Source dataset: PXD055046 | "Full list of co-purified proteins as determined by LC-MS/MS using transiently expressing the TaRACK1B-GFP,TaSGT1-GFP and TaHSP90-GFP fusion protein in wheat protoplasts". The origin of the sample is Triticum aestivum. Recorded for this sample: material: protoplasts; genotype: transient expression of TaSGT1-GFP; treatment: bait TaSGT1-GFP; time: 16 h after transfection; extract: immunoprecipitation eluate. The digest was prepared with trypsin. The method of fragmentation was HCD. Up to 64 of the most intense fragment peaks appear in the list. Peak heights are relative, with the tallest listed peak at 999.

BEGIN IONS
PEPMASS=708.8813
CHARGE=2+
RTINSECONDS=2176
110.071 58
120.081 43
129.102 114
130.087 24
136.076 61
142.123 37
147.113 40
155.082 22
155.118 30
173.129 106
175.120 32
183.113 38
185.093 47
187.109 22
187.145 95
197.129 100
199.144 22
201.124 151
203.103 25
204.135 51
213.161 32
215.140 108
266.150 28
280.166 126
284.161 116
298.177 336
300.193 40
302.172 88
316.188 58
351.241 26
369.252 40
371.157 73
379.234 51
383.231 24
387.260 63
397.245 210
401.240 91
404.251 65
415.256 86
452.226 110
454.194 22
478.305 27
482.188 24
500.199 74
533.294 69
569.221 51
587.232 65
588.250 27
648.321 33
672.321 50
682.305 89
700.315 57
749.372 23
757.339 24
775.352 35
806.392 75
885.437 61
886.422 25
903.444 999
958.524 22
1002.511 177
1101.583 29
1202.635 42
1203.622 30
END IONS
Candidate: ITTVVPGTDESIGK
Chance of being right: 0.99
Other candidates: -
Modifications: none | Backbone bonds with an ion: 11 of 13 | Precursor neutral mass: 1415.748 Da
Annotation:
ion	m/z
y1-18	129.102
y1-17	130.087
y1	147.113
internal PG	155.082
internal TV-28	173.129
internal TV-18	183.113
internal TT-18	185.093
y2-17	187.109
a2	187.145
b2-18	197.129
internal VV	199.144
internal TV	201.124
internal TT	203.103
y2	204.135
b2	215.140
internal TTV-18	284.161
b3-18	298.177
y3-17	300.193
internal TTV	302.172
b3	316.188
internal PGTD	371.157
a4	387.260
b4-18	397.245
internal TTVV	401.240
y4	404.251
b4	415.256
y9^2	452.226
internal PGTDE	500.199
y5	533.294
internal PGTDES	587.232
y6	648.321
y7	749.372
y8	806.392
y9-18	885.437
y9-17	886.422
y9	903.444
y10	1002.511
y11	1101.583
y12	1202.635